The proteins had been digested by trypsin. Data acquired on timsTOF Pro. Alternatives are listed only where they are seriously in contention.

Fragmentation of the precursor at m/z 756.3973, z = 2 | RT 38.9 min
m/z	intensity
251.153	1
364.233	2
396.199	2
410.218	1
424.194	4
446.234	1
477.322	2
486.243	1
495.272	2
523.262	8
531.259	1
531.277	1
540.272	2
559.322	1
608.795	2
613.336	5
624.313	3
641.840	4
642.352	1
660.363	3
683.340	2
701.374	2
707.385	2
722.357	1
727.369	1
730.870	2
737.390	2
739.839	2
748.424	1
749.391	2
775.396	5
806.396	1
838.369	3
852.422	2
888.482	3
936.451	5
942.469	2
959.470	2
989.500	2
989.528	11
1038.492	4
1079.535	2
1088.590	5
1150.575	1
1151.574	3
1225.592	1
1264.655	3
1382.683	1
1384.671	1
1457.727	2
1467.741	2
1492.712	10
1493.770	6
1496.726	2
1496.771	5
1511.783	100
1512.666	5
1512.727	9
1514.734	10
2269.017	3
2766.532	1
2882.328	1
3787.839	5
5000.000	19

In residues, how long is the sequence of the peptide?
14 residues.

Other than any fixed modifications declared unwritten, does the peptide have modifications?
No modification to report.

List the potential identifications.
TQGHVTIDTLVDGR (0.99)

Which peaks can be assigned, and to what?
a4 = 396.199, b4 = 424.194, y4 = 446.234, y9²⁺ = 495.272, b5 = 523.262, y5 = 559.322, y11²⁺ = 613.336, b6 = 624.313, y12²⁺ = 641.840, y6-H2O = 642.352, y6 = 660.363, b7 = 737.390, y7 = 775.396, b8 = 852.422, y8 = 888.482, b9-NH3 = 936.451, y9 = 989.528, y10 = 1088.590, y12-H2O = 1264.655, p = 1511.783

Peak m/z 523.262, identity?
That peak, m/z 523.262, is b5: the first 5 residues (TQGHV), charge 1+.

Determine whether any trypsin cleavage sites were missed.
It has none.